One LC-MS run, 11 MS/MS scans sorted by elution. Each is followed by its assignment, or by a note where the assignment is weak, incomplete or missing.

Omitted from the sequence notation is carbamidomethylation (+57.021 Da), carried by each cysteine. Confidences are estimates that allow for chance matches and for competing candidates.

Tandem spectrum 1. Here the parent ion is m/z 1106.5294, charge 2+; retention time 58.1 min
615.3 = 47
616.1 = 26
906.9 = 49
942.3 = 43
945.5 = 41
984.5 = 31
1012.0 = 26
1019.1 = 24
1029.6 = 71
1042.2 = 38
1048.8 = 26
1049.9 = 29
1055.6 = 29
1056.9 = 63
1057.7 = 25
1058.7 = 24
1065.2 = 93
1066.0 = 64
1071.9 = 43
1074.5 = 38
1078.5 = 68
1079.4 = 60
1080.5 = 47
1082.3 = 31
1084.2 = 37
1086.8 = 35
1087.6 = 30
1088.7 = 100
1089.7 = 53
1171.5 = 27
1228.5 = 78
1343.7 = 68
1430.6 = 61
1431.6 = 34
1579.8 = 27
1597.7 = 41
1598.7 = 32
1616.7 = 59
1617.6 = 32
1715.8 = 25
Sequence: LLGNVVWSN(deam)GPENSEPAEGNK
Reliability: 99%
Elemental formula: C95H146N26O35 | Bonds covered: 10 of 20 | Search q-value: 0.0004 | Neutral mass: 2211.044 Da | Order taken from the database: L2-V5, N13-E15, P16-K21
Peaks accounted for:
615.3  y(6)
945.5  y(9)
984.5  b(9)
1049.9  y(20)++
1074.5  y(10)
1171.5  y(11)
1228.5  y(12)
1343.7  y(13)
1430.6  y(14)
1431.6  y(14) 13C
1579.8  b(15)-H2O
1597.7  b(15)
1598.7  b(15) 13C
1616.7  y(15)
1617.6  y(15) 13C
1715.8  y(16)

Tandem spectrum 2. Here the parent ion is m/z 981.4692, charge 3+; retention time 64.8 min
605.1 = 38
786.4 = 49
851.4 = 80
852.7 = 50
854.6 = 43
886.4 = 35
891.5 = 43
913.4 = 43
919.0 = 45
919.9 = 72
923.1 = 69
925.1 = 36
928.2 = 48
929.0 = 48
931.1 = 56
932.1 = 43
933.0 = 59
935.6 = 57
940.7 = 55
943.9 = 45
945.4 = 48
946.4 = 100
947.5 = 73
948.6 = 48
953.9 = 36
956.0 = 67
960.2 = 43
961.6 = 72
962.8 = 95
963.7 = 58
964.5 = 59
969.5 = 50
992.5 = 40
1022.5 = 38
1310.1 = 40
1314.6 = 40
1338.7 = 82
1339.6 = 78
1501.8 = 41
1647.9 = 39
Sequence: NAHLSDICISTSAAPTYFPAHYFTTR with an M+1 precursor
Reliability: 60%
Neutral mass: 2941.386 Da (M+1 peak)
Peaks accounted for:
786.4  y(13)++
992.5  y(8)
1310.1  y(23)++

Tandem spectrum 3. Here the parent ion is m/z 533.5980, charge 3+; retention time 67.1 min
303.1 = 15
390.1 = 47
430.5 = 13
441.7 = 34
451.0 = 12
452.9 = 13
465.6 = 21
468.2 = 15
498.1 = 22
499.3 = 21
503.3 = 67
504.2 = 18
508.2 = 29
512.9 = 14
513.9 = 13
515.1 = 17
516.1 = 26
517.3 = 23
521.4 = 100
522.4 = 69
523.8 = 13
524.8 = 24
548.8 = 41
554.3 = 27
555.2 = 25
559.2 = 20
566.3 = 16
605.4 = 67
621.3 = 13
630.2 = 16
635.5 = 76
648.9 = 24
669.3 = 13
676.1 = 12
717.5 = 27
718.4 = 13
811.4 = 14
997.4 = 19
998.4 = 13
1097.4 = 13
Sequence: FTN(deam)GYNLADVISQR
Reliability: 85%
Other contenders: FTNGYN(deam)LADVISQR, probability 5%
Positional isomers that this scan does not fully resolve.
Elemental formula: C70H107N19O24 | Bonds covered: 8 of 13 | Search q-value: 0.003 | Neutral mass: 1597.772 Da | Order taken from the database: F1-T2, N3-Y5, N6-L7, Q13-R14
Peaks accounted for (first sequence):
303.1  y(2)
390.1  y(3)
441.7  b(8)++
503.3  y(4)
504.2  y(4) 13C
508.2  y(9)++
548.8  b(10)++
566.3  b(5)-H2O
605.4  b(11)++
648.9  b(12)++
676.1  y(12)++
717.5  y(6)
718.4  y(6) 13C
811.4  b(7)
997.4  b(9)
998.4  b(9) 13C

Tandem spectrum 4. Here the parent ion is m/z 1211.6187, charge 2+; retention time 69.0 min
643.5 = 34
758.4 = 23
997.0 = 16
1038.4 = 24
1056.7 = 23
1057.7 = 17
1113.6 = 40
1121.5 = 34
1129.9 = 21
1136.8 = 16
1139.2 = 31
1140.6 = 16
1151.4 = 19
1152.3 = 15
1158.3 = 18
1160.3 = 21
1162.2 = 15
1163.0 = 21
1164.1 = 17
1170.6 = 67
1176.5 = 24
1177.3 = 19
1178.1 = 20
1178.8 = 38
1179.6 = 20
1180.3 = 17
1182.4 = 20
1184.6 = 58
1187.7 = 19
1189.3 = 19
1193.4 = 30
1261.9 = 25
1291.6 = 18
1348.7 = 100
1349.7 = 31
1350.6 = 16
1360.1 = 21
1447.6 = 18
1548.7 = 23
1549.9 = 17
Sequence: LSTNEN(deam)TLTVGGLYTVDPQTAVK
Reliability: 45%
Other contenders: LSTN(deam)ENTLTVGGLYTVDPQTAVK, probability 40%
Positional isomers that this scan does not fully resolve.
Neutral mass: 2421.223 Da
Peaks accounted for (first sequence):
643.5  y(6)
758.4  y(7)
1113.6  b(11)-H2O
1121.5  y(10)
1170.6  b(12)-H2O
1291.6  y(12)
1348.7  y(13)
1349.7  y(13) 13C
1548.7  b(15)-NH3 or y(15)

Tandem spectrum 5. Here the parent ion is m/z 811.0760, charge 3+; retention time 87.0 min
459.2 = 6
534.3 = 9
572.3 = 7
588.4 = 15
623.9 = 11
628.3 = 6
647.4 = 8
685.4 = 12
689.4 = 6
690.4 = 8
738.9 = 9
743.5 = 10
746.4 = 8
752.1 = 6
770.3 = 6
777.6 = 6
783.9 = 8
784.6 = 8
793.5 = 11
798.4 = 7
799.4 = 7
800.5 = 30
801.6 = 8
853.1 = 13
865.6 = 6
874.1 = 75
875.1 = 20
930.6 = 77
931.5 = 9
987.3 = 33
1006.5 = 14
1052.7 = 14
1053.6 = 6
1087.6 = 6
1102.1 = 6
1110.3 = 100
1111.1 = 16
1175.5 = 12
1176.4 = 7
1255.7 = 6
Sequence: LSELLGLEVVMAPDCIGEEVEK with an M+1 precursor
Reliability: 90%
Elemental formula: C105H176N24O37S2 | Bonds covered: 6 of 21 | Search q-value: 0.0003 | Neutral mass: 2430.206 Da (M+1 peak) | Order taken from the database: L1-L7, E8-V9, P13-I16, G17-K22
Peaks accounted for:
588.4  y(10)++
623.9  y(11)++
628.3  b(12)++
689.4  y(12)++
690.4  y(6)
738.9  y(13)++
853.1  y(15)++
1175.5  y(10)
1176.4  y(10) 13C
1255.7  b(12)

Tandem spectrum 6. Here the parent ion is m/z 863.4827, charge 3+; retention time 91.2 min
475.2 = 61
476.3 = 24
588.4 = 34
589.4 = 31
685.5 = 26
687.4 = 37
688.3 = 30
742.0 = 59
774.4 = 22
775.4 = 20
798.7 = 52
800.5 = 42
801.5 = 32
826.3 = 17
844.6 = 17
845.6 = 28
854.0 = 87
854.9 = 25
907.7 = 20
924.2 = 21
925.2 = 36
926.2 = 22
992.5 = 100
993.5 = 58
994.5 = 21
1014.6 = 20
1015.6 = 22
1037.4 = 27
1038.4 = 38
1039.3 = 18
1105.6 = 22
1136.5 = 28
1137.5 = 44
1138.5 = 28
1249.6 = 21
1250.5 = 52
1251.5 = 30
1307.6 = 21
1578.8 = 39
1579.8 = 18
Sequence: NVYNGLLSPGQLLIIPQNYVIMK with an M+1 precursor
Reliability: 60%
Neutral mass: 2587.426 Da (M+1 peak)
Peaks accounted for:
685.5  b(13)++
742.0  b(14)++
774.4  b(7)
798.7  b(15)++
844.6  b(8)-NH3
907.7  y(16)++
992.5  y(8)
993.5  y(8) 13C
1015.6  b(10)
1105.6  y(9)

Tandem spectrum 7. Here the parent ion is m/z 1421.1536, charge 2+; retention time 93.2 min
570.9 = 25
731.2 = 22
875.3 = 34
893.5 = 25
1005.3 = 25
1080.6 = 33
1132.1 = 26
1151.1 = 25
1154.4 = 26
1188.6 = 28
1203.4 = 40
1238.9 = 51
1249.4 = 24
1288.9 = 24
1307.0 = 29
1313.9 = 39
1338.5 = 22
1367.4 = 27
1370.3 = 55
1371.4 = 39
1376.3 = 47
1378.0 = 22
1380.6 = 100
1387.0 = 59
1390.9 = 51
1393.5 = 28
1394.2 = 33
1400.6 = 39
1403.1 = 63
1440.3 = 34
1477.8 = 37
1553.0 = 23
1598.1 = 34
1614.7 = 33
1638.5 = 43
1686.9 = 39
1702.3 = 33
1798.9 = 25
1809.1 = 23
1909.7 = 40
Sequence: TYVDTTPGEFDSFQDIMNLYEGGIK with an M+1 precursor
Reliability: 90%
Elemental formula: C127H186N28O44S | Bonds covered: 7 of 24 | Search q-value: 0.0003 | Neutral mass: 2840.293 Da (M+1 peak) | Order taken from the database: D4-T6, P7-D11, S12-F13, Q14-M17, N18-K25
Peaks accounted for:
893.5  y(8)
1080.6  y(19)++
1238.9  y(22)++
1288.9  y(23)++
1370.3  y(24)++
1380.6  y(12)
1614.7  y(14)
1798.9  b(16)-H2O

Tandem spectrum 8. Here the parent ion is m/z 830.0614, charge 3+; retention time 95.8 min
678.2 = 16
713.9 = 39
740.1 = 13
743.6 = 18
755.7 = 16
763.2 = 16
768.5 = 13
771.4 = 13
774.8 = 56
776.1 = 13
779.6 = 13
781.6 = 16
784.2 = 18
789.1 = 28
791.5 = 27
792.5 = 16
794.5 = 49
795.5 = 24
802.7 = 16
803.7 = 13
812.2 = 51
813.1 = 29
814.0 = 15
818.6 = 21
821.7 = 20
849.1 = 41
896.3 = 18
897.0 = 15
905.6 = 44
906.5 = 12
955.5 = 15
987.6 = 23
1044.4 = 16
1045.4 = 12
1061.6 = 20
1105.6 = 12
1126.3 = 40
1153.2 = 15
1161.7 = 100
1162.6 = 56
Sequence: AVANVIGATNDEDGVAQAIYDYAF with an M+1 precursor
Reliability: 60%
Neutral mass: 2487.162 Da (M+1 peak)
Peaks accounted for:
678.2  y(5)
713.9  b(15)++
791.5  y(6)
792.5  y(6) 13C
849.1  b(18)++
905.6  b(19)++
1044.4  b(21)++ or y(9)-NH3
1061.6  y(9)
1126.3  b(22)++
1161.7  b(23)++

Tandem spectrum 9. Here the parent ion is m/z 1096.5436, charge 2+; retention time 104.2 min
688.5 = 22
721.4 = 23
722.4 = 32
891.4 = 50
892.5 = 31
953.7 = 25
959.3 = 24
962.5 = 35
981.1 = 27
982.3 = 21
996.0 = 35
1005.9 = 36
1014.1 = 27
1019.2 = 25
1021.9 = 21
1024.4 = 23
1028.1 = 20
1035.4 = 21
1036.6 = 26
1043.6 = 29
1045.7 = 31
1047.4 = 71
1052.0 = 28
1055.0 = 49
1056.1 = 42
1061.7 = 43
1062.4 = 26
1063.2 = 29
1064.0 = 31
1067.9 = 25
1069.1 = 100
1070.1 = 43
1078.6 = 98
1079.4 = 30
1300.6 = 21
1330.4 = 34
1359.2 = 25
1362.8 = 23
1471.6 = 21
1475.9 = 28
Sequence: DGQDDWINSVVAGLGTGALFR with an M+1 precursor
Reliability: 55%
Neutral mass: 2191.073 Da (M+1 peak)
Peaks accounted for:
721.4  y(7)
891.4  y(9)
892.5  y(9) 13C
962.5  y(10)
1043.6  y(11)-H2O
1061.7  y(11)
1300.6  b(12)

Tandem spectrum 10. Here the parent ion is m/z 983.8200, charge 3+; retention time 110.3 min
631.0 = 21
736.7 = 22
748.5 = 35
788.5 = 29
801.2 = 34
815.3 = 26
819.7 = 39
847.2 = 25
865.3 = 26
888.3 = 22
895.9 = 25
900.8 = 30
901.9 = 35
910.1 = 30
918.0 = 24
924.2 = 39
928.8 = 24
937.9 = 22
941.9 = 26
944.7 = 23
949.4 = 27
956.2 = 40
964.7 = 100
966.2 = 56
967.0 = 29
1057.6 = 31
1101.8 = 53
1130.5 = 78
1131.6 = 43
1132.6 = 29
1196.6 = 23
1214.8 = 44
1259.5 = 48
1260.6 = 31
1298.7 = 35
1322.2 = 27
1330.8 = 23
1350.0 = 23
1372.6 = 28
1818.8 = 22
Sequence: SDDMAPLFESLAAAGVLEPDAVLLSEMR with an M+2 precursor
Reliability: 90%
Elemental formula: C128H207N31O44S2 | Bonds covered: 7 of 27 | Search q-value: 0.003 | Neutral mass: 2948.438 Da (M+2 peak) | Order taken from the database: S1-A5, P6-G15, P19-A21, L23-R28
Peaks accounted for:
736.7  y(13)++
748.5  y(6)
788.5  b(16)++
847.2  y(7)
949.4  b(19)-H2O++ or b(19)-NH3++
1130.5  y(10)
1131.6  y(10) 13C
1214.8  y(23)++
1259.5  y(11)
1260.6  y(11) 13C
1372.6  y(12)

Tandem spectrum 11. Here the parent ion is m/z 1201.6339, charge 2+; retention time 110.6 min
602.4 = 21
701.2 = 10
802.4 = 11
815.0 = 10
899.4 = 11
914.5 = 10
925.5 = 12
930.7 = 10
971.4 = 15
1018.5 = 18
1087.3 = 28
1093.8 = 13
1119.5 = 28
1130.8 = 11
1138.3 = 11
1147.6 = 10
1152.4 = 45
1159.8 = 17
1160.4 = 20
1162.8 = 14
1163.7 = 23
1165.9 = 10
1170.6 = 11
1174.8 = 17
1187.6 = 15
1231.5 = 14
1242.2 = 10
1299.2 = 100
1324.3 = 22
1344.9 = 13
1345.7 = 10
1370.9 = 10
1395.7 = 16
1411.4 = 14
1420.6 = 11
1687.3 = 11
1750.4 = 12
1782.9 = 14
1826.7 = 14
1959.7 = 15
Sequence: NIWADDLAASLSTLQSLEAVVGK with an M+1 precursor
Reliability: 90%
Elemental formula: C106H173N27O36 | Bonds covered: 6 of 22 | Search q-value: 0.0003 | Neutral mass: 2401.253 Da (M+1 peak) | Order taken from the database: N1-A8, A9-S10, S12-L14, S16-L17, E18-K23
Peaks accounted for:
602.4  y(6)
802.4  y(8)
899.4  b(8)
930.7  y(9)
1152.4  b(11)-H2O
1170.6  b(11)
1231.5  y(12)
1344.9  y(13)
1782.9  b(17)-NH3

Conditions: Enzyme used for proteolysis: trypsin. Fragment ions were generated by CID. Fragment m/z values are accurate only to about 0.5.